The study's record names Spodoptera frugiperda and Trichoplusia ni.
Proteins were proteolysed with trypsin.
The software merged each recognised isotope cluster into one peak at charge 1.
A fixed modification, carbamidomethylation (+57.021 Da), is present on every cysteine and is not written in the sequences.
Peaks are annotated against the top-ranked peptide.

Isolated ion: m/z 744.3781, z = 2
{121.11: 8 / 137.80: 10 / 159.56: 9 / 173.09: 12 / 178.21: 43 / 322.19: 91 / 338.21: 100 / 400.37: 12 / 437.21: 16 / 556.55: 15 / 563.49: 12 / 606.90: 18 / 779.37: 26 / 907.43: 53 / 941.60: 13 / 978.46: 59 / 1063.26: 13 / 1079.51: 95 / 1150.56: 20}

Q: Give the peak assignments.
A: y2+ (322.19), y3+ (437.21), y6+ (779.37), y7+ (907.43), y8+ (978.46), y9+ (1079.51), y10+ (1150.56), b3+ (338.21), internal-AT (173.09)

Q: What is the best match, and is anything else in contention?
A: [Gln->pyro-Glu]-QILATAQNLDDFR - confident

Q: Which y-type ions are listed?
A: y2, y3, y6, y7, y8, y9 and y10.